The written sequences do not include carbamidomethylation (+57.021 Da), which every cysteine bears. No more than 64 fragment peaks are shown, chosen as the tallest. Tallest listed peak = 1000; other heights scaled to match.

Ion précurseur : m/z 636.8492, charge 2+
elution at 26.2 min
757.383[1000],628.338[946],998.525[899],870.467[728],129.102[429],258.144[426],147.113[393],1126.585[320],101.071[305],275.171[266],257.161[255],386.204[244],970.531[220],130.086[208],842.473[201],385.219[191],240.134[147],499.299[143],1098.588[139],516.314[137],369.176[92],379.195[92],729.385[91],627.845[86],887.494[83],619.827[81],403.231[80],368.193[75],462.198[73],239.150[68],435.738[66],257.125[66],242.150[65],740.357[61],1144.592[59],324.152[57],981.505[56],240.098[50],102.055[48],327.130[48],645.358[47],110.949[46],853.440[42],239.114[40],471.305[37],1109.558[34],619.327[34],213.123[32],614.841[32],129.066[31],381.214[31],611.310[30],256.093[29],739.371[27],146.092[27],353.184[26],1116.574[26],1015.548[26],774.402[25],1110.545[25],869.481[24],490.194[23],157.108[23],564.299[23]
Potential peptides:
* RTQLEEIQQK | 0.99
PTMs: none | Elemental formula: C53H93N17O19 | Calculated mass: 1271.6834 Da | Intensity explained: 87% | Protein match: SEC14 domain and spectrin repeat-containing protein 1 (SESTD1, Q86VW0) | Species: Homo sapiens | Observed mass: 1271.684 Da
Ions assigned:
757.383[1000] = b6,628.338[946] = b5,998.525[899] = b8,870.467[728] = b7,129.102[429] = y1-H2O,258.144[426] = y2-NH3,147.113[393] = y1,1126.585[320] = b9,101.071[305] = immonium Q,275.171[266] = y2,257.161[255] = y2-H2O,386.204[244] = y3-NH3,970.531[220] = a8,130.086[208] = y1-NH3,842.473[201] = a7,385.219[191] = y3-H2O,240.134[147] = ?,499.299[143] = b4,1098.588[139] = y9-H2O,516.314[137] = y4,369.176[92] = ?,379.195[92] = b6^2+,729.385[91] = a6,627.845[86] = prec-H2O^2+,887.494[83] = ?,619.827[81] = ?,403.231[80] = y3,368.193[75] = ?,462.198[73] = ?,239.150[68] = ?,435.738[66] = b7^2+,257.125[66] = int QQ,242.150[65] = int QL,740.357[61] = b6-NH3,1144.592[59] = ?,324.152[57] = ?,981.505[56] = b8-NH3,240.098[50] = ?,102.055[48] = immonium E,327.130[48] = ?,645.358[47] = y5,110.949[46] = ?,853.440[42] = b7-NH3,239.114[40] = ?,471.305[37] = a4,1109.558[34] = b9-NH3,619.327[34] = ?,213.123[32] = ?,614.841[32] = ?,129.066[31] = ?,381.214[31] = ?,611.310[30] = b5-NH3,256.093[29] = ?,739.371[27] = b6-H2O,146.092[27] = ?,353.184[26] = ?,1116.574[26] = ?,1015.548[26] = y8,774.402[25] = y6,1110.545[25] = ?,869.481[24] = y7-H2O,490.194[23] = ?,157.108[23] = ?,564.299[23] = ?

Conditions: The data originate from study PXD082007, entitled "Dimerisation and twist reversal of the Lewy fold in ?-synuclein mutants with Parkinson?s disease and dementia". The biological source of the sample is Homo sapiens. Experimental condition: material: brain; extract: sarkosyl-insoluble fraction; clinical group: Parkinson's disease; method: label-free LC-MS/MS, Q Exactive Plus. Cleavage enzyme: trypsin. The data were collected using HCD fragmentation.